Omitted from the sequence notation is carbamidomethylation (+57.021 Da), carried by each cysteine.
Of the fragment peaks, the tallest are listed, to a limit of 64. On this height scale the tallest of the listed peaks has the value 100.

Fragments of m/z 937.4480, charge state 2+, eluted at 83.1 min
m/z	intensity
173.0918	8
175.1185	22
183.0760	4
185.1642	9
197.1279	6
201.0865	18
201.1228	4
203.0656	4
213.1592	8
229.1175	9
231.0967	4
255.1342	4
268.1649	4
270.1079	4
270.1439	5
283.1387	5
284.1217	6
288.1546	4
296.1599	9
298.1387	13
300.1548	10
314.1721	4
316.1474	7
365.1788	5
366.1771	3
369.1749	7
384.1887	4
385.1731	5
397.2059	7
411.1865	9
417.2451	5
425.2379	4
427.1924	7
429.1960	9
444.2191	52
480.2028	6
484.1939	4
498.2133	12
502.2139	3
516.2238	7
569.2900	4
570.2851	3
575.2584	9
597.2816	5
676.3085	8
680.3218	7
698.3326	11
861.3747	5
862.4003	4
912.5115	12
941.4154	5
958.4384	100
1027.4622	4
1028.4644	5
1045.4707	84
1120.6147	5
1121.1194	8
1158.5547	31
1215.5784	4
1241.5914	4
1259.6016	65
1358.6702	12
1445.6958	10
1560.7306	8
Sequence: EALDSVTLSPGQTMPGDR
Reliability: 99%
Could also be: none
Chemical formula: C77H128N22O30S | Matched intensity: 80% | Bonds covered: 12 of 17 | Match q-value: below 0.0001 | Protein: MOSC domain protein (SPO0531, Q5LW12) | Protein positions: 19-36 | Precursor neutral mass: 1872.881 Da | Residues whose order the peaks leave open: E1-A2, P10-Q12, P15-D17
Ions assigned:
173.0918	8	a2
175.1185	22	y1
183.0760	4	b2-H2O
185.1642	9	n/a
197.1279	6	n/a
201.0865	18	b2
201.1228	4	int VT
203.0656	4	int DS
213.1592	8	n/a
229.1175	9	int LD
231.0967	4	n/a
255.1342	4	n/a
268.1649	4	n/a
270.1079	4	int PGD
270.1439	5	int SVT-H2O
283.1387	5	int PGQ
284.1217	6	n/a
288.1546	4	int SVT
296.1599	9	b3-H2O
298.1387	13	int LDS-H2O
300.1548	10	int ALD
314.1721	4	b3
316.1474	7	int LDS
365.1788	5	n/a
366.1771	3	n/a
369.1749	7	n/a
384.1887	4	int PGQT
385.1731	5	n/a
397.2059	7	n/a
411.1865	9	b4-H2O
417.2451	5	n/a
425.2379	4	n/a
427.1924	7	y4-NH3
429.1960	9	b4
444.2191	52	y4
480.2028	6	n/a
484.1939	4	n/a
498.2133	12	b5-H2O
502.2139	3	n/a
516.2238	7	b5
569.2900	4	n/a
570.2851	3	n/a
575.2584	9	y5
597.2816	5	b6-H2O
676.3085	8	y6
680.3218	7	n/a
698.3326	11	b7-H2O
861.3747	5	n/a
862.4003	4	n/a
912.5115	12	n/a
941.4154	5	y9-NH3
958.4384	100	y9
1027.4622	4	y10-H2O
1028.4644	5	y10-H2O iso1
1045.4707	84	y10
1120.6147	5	n/a
1121.1194	8	n/a
1158.5547	31	y11
1215.5784	4	n/a
1241.5914	4	y12-H2O
1259.6016	65	y12
1358.6702	12	y13
1445.6958	10	y14
1560.7306	8	y15

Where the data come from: The study covers Alteromonas macleodii and Ruegeria pomeroyi DSS-3. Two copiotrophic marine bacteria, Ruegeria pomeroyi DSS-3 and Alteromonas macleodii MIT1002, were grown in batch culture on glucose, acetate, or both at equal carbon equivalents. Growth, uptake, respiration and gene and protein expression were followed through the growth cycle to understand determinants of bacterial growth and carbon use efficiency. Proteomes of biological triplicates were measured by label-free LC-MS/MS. Sample conditions: strain: DSS-3; material: cells; medium: acetate. The protein sample was treated with trypsin for digestion. The instrument was Orbitrap Fusion.